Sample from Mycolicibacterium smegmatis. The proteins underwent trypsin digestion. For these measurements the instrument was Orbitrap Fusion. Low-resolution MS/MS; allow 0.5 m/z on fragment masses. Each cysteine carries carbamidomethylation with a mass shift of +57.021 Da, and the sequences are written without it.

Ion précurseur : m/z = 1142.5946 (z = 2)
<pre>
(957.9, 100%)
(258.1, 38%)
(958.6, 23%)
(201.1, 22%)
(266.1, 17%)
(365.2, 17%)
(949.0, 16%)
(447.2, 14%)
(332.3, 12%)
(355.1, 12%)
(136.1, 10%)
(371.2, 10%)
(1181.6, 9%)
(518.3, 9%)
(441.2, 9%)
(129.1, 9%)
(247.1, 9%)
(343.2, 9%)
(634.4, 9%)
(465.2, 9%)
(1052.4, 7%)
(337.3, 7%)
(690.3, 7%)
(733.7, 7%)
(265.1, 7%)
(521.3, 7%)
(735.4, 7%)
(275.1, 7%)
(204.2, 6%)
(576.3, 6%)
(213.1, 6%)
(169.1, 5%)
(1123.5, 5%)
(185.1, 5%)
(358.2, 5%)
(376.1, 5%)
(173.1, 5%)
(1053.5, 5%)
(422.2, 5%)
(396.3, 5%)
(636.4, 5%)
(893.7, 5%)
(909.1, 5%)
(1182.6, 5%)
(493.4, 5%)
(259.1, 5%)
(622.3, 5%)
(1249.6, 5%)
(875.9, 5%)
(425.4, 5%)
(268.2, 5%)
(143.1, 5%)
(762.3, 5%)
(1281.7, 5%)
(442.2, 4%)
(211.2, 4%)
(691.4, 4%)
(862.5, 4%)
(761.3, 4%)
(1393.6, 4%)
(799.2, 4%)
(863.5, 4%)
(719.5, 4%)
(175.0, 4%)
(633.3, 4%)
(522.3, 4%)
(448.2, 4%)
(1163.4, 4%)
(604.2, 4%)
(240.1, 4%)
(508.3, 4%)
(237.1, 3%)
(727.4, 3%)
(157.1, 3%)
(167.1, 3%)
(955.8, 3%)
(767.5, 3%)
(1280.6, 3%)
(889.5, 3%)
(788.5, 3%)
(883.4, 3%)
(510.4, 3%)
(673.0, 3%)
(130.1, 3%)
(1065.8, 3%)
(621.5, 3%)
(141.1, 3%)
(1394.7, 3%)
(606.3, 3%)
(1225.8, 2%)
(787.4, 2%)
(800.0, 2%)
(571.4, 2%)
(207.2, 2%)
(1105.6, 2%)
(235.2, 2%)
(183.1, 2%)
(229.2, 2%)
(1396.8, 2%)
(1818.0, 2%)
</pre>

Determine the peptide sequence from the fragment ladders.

The neutral mass calculated from the precursor m/z 1142.5946 and charge 2+ is 2283.175 Da.

y ions in order from the C-terminus, measured from water plus a proton (19.018):
y2 204.2: +185.2 = a gap (could be A + N, or G + K/Q, in either order)
y3 332.3: +128.1 = K/Q
y4 447.2: +114.9 = D
y5 518.3: +71.1 = A
y6 633.3: +115.0 = D
y7 690.3: +57.0 = G
y8 761.3: +71.0 = A
y9 889.5: +128.2 = K/Q
y10 1052.4: +162.9 = Y
y11 1181.6: +129.2 = E
y12 1280.6: +99.0 = V
y13 1393.6: +113.0 = L/I
Last y -> MH+ (whole peptide): 890.6 = a gap, left open

b series, reading in from the N-terminus, initial value a proton (1.007):
b2 143.1: +142.1 = a gap consistent with A + A
b3 258.1: +115.0 = D
b4 371.2: +113.1 = L/I
b(n) 636.4: +265.2 = a gap (could be H + K/Q, in either order)
b(n) 735.4: +99.0 = V

From b 735.4, y 1393.6 and the neutral mass: 156.2 = a gap (could be R, or G + V, in either order)

Together the steps give <gap 142.1>DL<gap 265.2>V<gap 156.2>LVEY(K/Q)AGDAD(K/Q)<gap 185.2>, with each open stretch written as its mass. L is written for L/I.

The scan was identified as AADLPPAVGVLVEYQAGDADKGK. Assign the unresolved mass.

- AA: calculated 142.074, observed 142.1
- PPA: calculated 265.143, observed 265.2
- GV: calculated 156.090, observed 156.2
- GK: calculated 185.116, observed 185.2
Its calculated mass is 2283.175 Da, and the precursor gives 2283.175.

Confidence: 0.99
Fragment ions:
129.1 → y1-H2O
136.1 → imm(Y)
143.1 → b2
204.2 → y2
240.1 → b3-H2O
258.1 → b3
332.3 → y3
343.2 → a4
371.2 → b4
447.2 → y4
448.2 → y4 iso1
518.3 → y5
633.3 → y6
636.4 → b7
690.3 → y7
735.4 → b8
761.3 → y8
889.5 → y9
909.1 → y18^2
957.9 → y19^2
1052.4 → y10
1053.5 → y10 iso1
1181.6 → y11
1182.6 → y11 iso1
1280.6 → y12
1393.6 → y13
1394.7 → y13 iso1